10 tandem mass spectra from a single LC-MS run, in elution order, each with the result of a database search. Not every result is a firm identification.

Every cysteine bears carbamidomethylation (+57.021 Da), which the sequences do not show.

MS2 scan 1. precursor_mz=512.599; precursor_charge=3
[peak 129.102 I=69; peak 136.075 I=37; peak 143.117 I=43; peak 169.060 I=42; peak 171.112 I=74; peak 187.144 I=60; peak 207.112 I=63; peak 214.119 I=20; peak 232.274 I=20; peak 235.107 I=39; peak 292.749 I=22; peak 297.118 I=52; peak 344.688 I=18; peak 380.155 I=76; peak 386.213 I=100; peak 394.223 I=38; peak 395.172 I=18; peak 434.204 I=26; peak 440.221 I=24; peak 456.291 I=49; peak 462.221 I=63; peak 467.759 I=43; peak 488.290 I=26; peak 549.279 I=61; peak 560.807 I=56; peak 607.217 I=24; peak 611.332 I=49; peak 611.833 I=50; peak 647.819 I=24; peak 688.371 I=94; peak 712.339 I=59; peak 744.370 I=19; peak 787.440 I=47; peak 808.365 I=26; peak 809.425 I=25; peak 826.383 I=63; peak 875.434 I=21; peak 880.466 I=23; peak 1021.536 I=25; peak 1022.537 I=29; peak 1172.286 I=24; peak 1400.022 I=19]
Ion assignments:
| m/z | ion |
|---|---|
| 488.290 | y4 |
| 688.371 | y6 +AE |
| 344.688 | y6²⁺ |
| 787.440 | y7 +V |
| 394.223 | y7²⁺ |
| 467.759 | y8²⁺ +F |
| 1021.536 | y9 +S |
| 560.807 | y10²⁺ +V |
| 611.332 | y11²⁺ +T |
| 129.102 | y1-H2O |
| 169.060 | b2-H2O |
| 297.118 | b3-H2O |
| 611.833 | y11²⁺ 13C |
| 1022.537 | y9 13C |
Possible sequences: {"EGQTVSFVAERGQK": "confident, 99%"}
Apparently also in the isolation window: TPNYYPGGR (2+), giving y4 386.213, y5 549.279, y6 712.339, y7 826.383

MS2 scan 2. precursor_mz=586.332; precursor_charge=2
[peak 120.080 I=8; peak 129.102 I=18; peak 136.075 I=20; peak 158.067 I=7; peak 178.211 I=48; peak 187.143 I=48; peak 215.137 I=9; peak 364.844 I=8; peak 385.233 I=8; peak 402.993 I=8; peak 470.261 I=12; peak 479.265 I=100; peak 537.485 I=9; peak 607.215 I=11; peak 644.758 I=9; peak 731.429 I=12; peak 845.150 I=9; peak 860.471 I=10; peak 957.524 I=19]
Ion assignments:
| m/z | ion |
|---|---|
| 731.429 | y7 |
| 860.471 | y8 +E |
| 957.524 | y9 +P |
| 479.265 | y9²⁺ |
| 215.137 | b2 +TL |
| 129.102 | y1-H2O |
| 470.261 | y9-H2O²⁺ |
| 187.143 | a2 |
Possible sequences: {"TLPEETLAAVK": "probable, 90%"}

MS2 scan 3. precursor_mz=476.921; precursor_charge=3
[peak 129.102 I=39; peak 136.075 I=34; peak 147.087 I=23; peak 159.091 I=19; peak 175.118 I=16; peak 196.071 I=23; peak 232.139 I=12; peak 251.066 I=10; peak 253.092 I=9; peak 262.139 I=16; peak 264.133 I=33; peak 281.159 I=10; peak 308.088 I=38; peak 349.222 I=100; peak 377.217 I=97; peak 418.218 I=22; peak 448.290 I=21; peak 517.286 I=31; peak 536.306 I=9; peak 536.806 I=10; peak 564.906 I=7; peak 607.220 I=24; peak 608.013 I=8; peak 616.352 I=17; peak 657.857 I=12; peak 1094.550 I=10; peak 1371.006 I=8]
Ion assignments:
| m/z | ion |
|---|---|
| 175.118 | y1 +R |
| 232.139 | y2 +G |
| 418.218 | y3 +W |
| 517.286 | y4 +V |
| 616.352 | y5 +V |
| 536.306 | y9²⁺ |
| 657.857 | y11²⁺ +GW |
| 159.091 | immonium W |
| 536.806 | y9²⁺ 13C |
Possible sequences: {"GGGWNVNKVVWGR": "confident, 99%"}

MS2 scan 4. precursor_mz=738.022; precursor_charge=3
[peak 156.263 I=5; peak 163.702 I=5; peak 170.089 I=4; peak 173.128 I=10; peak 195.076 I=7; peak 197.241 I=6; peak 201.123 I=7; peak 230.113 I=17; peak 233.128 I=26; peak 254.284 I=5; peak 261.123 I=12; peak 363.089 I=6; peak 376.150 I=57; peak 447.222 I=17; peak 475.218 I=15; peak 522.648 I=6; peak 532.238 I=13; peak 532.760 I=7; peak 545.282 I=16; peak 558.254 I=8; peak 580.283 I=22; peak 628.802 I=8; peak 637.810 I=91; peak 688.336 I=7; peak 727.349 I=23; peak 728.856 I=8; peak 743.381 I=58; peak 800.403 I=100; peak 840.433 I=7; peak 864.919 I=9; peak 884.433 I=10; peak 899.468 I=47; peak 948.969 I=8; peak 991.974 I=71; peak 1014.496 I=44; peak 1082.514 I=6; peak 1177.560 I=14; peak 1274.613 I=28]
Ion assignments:
| m/z | ion |
|---|---|
| 580.283 | y6 |
| 727.349 | y7 +F |
| 840.433 | y8 +L |
| 884.433 | y17²⁺ |
| 991.974 | y19²⁺ +SQ |
| 230.113 | b2 +TQ |
| 532.760 | y11-H2O²⁺ |
Possible sequences: {"TQSQYRPGPDANGLFGSFGGR": "probable, 90%"}
Apparently also in the isolation window: VTPYDVGPTPSWR (2+), giving b2 201.123, y4 545.282, y6 743.381, y7 800.403, y8 899.468, y9 1014.496, y10 1177.560, y11 1274.613

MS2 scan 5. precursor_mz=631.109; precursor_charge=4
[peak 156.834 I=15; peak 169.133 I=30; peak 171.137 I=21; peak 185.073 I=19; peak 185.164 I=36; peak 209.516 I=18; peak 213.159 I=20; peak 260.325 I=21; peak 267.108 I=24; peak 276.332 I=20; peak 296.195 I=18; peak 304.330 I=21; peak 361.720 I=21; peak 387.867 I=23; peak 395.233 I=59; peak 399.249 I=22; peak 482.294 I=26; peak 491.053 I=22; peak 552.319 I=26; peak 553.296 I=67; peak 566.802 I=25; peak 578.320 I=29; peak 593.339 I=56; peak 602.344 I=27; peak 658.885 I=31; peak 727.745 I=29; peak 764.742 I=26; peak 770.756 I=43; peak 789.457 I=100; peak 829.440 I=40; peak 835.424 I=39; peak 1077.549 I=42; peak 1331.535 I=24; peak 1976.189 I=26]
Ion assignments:
| m/z | ion |
|---|---|
| 593.339 | y5 |
| 789.457 | y7 +PV |
| 395.233 | y7²⁺ |
| 602.344 | y11²⁺ |
| 658.885 | y12²⁺ +I |
| 482.294 | y13³⁺ +K |
| 213.159 | b2 +VI |
| 835.424 | b8 |
| 1077.549 | b10 +LE |
| 578.320 | b16³⁺ |
| 185.164 | a2 |
| 267.108 | internal-EH |
| 296.195 | internal-PVV |
Possible sequences: {"VIEHAVADLEKITGQKPVVTFAR": "probable, 90%"}

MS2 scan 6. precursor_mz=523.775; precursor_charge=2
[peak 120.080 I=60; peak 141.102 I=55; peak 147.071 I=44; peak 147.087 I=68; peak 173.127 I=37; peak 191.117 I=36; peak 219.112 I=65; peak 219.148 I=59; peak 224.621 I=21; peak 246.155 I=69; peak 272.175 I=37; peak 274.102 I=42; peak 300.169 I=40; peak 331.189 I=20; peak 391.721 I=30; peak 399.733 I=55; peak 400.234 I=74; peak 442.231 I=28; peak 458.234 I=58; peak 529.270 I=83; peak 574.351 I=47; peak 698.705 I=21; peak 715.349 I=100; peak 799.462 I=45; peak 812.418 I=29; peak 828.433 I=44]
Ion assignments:
| m/z | ion |
|---|---|
| 246.155 | y2 +AR |
| 458.234 | y4 +PD |
| 529.270 | y5 +A |
| 715.349 | y6 +W |
| 828.433 | y7 +L |
| 219.112 | b2 +FA |
| 191.117 | a2 |
| 272.175 | internal-LW-CO |
| 300.169 | internal-LW |
| 120.080 | immonium F |
Possible sequences: {"FALWAPDAR": "confident, 99%"}

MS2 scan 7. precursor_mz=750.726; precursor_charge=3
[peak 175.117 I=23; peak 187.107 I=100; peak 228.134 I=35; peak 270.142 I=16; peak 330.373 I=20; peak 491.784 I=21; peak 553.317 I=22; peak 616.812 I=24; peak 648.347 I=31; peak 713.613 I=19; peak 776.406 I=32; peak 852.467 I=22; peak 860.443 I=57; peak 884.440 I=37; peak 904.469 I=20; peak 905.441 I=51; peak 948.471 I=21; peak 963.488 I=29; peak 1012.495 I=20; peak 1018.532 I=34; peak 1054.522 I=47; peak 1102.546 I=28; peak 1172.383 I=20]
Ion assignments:
| m/z | ion |
|---|---|
| 175.117 | y1 +R |
| 648.347 | y6 |
| 776.406 | y7 +Q |
| 905.441 | y8 +E |
| 1018.532 | y9 +L |
| 963.488 | b10 |
| 616.812 | b13²⁺ +PAT |
| 1102.546 | y10-NH3 |
| 270.142 | internal-PAT |
Possible sequences: {"GVDHVIEVGGPATLEQSMIAAR": "probable, 90%"}

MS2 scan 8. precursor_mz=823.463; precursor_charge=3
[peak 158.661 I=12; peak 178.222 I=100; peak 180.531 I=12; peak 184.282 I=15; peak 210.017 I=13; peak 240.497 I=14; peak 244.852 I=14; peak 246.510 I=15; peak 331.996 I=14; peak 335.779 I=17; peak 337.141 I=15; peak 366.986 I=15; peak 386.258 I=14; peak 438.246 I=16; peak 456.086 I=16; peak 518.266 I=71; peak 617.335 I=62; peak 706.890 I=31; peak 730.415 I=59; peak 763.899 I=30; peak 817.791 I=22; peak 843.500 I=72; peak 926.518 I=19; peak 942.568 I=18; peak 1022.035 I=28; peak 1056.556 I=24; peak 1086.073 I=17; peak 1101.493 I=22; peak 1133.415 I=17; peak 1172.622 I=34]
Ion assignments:
| m/z | ion |
|---|---|
| 518.266 | y5 |
| 617.335 | y6 +V |
| 730.415 | y7 +L |
| 843.500 | y8 +I |
| 942.568 | y9 +V |
| 1172.622 | y11 +DD |
| 1022.035 | y20²⁺ |
| 1086.073 | y21²⁺ +K |
| 763.899 | b15²⁺ |
| 926.518 | b18²⁺ +VIL |
| 817.791 | p-NH3³⁺ |
Possible sequences: {"IALKDAGIDASKIDDVILVGGQTR": "probable, 90%"}

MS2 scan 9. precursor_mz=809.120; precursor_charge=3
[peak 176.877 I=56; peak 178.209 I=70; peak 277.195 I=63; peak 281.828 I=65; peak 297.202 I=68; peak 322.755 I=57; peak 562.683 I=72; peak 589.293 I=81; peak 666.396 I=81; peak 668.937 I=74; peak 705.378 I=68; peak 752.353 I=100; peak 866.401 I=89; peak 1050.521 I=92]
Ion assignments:
| m/z | ion |
|---|---|
| 589.293 | y6 |
| 752.353 | y7 +Y |
| 866.401 | y8 +N |
| 1050.521 | y10 +AL |
Possible sequences: {"QLAAKPQLPITTLALNYADAGQK": "possible, 60%"}

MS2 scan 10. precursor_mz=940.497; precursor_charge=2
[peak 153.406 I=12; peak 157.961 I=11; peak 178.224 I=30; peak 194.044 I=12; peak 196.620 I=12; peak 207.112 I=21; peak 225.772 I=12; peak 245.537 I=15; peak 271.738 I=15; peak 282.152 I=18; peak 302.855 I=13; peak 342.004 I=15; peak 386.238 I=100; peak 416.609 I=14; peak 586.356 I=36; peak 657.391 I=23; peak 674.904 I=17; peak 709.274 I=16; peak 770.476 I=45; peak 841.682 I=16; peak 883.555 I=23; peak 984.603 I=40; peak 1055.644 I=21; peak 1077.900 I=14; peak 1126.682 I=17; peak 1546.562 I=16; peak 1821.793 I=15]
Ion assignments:
| m/z | ion |
|---|---|
| 386.238 | y4 |
| 586.356 | y6 +SL |
| 657.391 | y7 +A |
| 770.476 | y8 +L |
| 883.555 | y9 +L |
| 984.603 | y10 +T |
| 1055.644 | y11 +A |
| 1126.682 | y12 +A |
| 207.112 | a2 |
Possible sequences: {"AYNFEEAATLLASLPAAK": "probable, 90%"}

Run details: The sample was digested using trypsin. Setup: Orbitrap Fusion Lumos, HCD.